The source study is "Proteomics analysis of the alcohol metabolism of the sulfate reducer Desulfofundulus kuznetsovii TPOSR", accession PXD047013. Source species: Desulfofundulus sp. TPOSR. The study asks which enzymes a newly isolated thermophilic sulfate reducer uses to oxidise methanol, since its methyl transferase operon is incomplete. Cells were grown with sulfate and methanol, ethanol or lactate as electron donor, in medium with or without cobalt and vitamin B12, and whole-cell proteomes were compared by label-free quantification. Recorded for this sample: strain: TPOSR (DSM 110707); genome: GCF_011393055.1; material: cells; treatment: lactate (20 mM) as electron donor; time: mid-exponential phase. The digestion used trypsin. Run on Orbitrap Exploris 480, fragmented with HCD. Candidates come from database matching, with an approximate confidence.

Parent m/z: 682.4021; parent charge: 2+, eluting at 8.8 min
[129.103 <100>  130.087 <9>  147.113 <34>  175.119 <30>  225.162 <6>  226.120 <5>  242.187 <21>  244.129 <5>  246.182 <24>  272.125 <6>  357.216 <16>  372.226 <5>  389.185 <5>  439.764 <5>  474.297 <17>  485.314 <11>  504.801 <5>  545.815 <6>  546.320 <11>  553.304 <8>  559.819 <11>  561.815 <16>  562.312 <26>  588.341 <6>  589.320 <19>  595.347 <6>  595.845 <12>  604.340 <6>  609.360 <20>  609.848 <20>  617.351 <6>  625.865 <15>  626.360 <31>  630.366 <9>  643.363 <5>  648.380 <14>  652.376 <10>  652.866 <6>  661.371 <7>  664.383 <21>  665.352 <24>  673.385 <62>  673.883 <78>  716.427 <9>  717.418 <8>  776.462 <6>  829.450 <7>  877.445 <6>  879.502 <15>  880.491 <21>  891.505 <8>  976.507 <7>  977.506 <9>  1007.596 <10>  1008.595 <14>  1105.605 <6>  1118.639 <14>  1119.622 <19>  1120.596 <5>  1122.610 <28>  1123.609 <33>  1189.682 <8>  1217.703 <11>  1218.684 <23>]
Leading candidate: LKDKYKNEVVK
Certainty: 99%
Also possible: none in contention
Molecular formula: C62H106N16O18; Calculated mass: 1362.7871 Da; Precursor mass error: +1.9 ppm; Share of listed intensity explained: 55%; Bonds covered: 9 of 10; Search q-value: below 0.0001; Observed mass: 1362.790 Da
Peak assignments:
[129.103 <100>[y1-H2O]  130.087 <9>[y1-NH3]  147.113 <34>[y1]  175.119 <30>[n/a]  225.162 <6>[b2-NH3]  226.120 <5>[n/a]  242.187 <21>[b2]  244.129 <5>[internal-KD]  246.182 <24>[y2]  272.125 <6>[n/a]  357.216 <16>[b3]  372.226 <5>[internal-KDK]  389.185 <5>[n/a]  439.764 <5>[n/a]  474.297 <17>[y4]  485.314 <11>[b4]  504.801 <5>[n/a]  545.815 <6>[n/a]  546.320 <11>[n/a]  553.304 <8>[y9-NH3 2+]  559.819 <11>[b9 2+]  561.815 <16>[y9 2+]  562.312 <26>[n/a]  588.341 <6>[y5]  589.320 <19>[n/a]  595.347 <6>[n/a]  595.845 <12>[n/a]  604.340 <6>[n/a]  609.360 <20>[b10 2+]  609.848 <20>[n/a]  617.351 <6>[y10-NH3 2+]  625.865 <15>[y10 2+]  626.360 <31>[n/a]  630.366 <9>[b5-H2O]  643.363 <5>[n/a]  648.380 <14>[b5]  652.376 <10>[n/a]  652.866 <6>[n/a]  661.371 <7>[n/a]  664.383 <21>[n/a]  665.352 <24>[n/a]  673.385 <62>[n/a]  673.883 <78>[p-NH3 2+]  716.427 <9>[y6]  717.418 <8>[n/a]  776.462 <6>[b6]  829.450 <7>[n/a]  877.445 <6>[n/a]  879.502 <15>[y7]  880.491 <21>[n/a]  891.505 <8>[n/a]  976.507 <7>[n/a]  977.506 <9>[n/a]  1007.596 <10>[y8]  1008.595 <14>[n/a]  1105.605 <6>[y9-NH3]  1118.639 <14>[b9]  1119.622 <19>[n/a]  1120.596 <5>[n/a]  1122.610 <28>[y9]  1123.609 <33>[y9 13C]  1189.682 <8>[n/a]  1217.703 <11>[b10]  1218.684 <23>[n/a]]